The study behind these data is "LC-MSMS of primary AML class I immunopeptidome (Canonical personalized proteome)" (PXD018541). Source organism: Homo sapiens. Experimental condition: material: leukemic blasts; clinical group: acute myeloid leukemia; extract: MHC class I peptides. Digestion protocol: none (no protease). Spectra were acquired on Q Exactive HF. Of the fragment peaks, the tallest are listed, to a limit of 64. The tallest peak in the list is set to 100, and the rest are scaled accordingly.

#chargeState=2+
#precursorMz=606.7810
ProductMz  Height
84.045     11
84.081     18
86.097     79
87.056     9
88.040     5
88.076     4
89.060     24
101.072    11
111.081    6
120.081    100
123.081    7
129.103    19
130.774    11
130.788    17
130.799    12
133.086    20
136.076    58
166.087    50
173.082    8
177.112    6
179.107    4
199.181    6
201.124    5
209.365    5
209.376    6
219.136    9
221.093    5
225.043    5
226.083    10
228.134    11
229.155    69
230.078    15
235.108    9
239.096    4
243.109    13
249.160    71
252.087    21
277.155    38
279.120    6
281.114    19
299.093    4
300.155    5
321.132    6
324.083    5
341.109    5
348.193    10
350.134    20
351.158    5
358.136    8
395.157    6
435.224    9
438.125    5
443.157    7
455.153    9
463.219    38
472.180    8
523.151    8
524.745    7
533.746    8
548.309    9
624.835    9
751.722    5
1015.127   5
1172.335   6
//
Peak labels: y1 +F 166.087, y2 +D 281.114, y3 +N 395.157, b2 +IY 277.155, b3 +A 348.193, b4 +D 463.219, a2 249.160, a4 435.224, LN internal 228.134, ND internal 230.078, YA internal 235.108, NQ internal 243.109, ADL internal 300.155, YAD internal 350.134, QND internal 358.136, NQND internal 472.180, imm(Q-NH3) 84.045, imm(L/I) 86.097, imm(N) 87.056, imm(D) 88.040, imm(Q) 101.072, imm(F) 120.081, imm(Y) 136.076
Best candidate: IYADLNQNDF
Conf.: 0.99
Modifications: none | Calculated mass: 1211.5459 Da | Matched intensity: 60% | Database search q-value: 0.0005 | Protein: Fatty acyl-CoA reductase 2 (FAR2, Q96K12) | Residues: 82-91 | Order not fixed by the main ion series: I1-Y2, L5-Q7